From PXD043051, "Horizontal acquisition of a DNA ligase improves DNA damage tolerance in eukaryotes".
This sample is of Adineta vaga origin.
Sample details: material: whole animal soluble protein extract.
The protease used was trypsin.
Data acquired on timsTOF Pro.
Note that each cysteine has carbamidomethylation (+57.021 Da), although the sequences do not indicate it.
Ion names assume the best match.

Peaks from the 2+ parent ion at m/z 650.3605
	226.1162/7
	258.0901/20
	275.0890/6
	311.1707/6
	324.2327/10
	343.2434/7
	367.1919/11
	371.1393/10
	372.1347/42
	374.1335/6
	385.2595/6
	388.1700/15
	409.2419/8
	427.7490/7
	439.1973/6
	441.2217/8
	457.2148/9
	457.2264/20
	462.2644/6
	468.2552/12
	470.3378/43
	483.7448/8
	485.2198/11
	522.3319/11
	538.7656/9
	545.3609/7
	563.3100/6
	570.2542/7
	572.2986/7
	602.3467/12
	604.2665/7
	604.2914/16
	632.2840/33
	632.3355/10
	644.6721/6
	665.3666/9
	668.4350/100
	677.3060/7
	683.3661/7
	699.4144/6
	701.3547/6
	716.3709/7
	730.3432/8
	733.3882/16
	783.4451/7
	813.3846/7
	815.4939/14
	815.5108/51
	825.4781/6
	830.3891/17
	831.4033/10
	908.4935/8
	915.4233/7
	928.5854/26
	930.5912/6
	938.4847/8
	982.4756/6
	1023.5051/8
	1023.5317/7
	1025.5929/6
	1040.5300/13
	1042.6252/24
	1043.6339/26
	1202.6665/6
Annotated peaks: 470.34 y4+, 668.44 y6+, 815.51 y7+, 928.59 y8+, 1042.63 y9+, 1202.67 y10+, 258.09 b2+, 372.13 b3+, 485.22 b4+, 632.28 b5+, 830.39 b7+, 1040.53 b9+, 1025.59 y9-NH3+, 1023.51 b9-NH3+, 457.23 a4+, 604.29 a5+, 522.33 PTPII internal, 1043.63 y9+ isotope
ID: PCNLFPTPIIK
Estimated confidence: confident
Modifications: only the fixed ones
Molecular formula: C61H98N14O15S
Matched intensity: 56%
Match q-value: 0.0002
Precursor neutral mass: 1298.706 Da
Cleavage: one end was not made by the enzyme
Stretches of unproven order: P6-T7, P8-I9, I10-K11